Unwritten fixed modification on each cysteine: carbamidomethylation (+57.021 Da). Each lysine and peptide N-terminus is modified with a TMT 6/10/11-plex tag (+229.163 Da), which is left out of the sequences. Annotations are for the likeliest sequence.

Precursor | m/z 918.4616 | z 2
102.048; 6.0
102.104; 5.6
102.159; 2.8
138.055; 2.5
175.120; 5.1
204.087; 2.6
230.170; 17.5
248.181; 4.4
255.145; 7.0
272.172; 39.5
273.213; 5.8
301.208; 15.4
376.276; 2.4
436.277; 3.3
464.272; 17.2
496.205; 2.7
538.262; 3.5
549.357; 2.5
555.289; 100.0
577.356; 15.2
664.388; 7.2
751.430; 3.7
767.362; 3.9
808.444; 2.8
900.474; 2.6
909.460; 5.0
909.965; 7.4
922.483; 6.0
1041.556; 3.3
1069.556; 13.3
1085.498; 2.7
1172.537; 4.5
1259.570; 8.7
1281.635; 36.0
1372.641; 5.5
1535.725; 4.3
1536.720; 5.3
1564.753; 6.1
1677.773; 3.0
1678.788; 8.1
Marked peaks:
ion	m/z
y_1	175.12
intact tag	230.17
y_2-NH3	255.15
y_2	272.17
a_1	273.21
b_1	301.21
a_2	436.28
b_2	464.27
int. PDGPE	496.21
y_5-NH3	538.26
a_3	549.36
y_5	555.29
b_3	577.36
b_4	664.39
b_6	808.44
precursor-H2O²⁺	909.46
precursor-H2O²⁺ iso1	909.97
b_8	922.48
a_9	1041.56
b_9	1069.56
y_11	1085.50
y_12	1172.54
y_13	1259.57
b_11	1281.64
y_14	1372.64
y_15	1535.73
y_15 iso1	1536.72
b_14	1564.75
Assignment: AYLSSGGGFPDGPEPR
Posterior probability: 0.98
Molecular formula: C79[13C]4H123N20[15N]O26; Calculated monoisotopic mass: 1834.9053 Da; Error: +1.8 ppm; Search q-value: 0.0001; Measured neutral mass: 1834.909 Da; Residues the ladder does not order: P10-D11, G12-E14

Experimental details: Origin (species): Rattus norvegicus. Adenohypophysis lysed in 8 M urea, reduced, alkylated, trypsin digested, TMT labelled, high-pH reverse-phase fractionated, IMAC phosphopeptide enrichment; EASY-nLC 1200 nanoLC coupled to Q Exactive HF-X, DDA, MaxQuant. Sample conditions: material: adenohypophysis; multiplexed conditions: negative control and GnRH (gonadorelin) treated. Protease: trypsin. The technique used to fragment the peptides was HCD.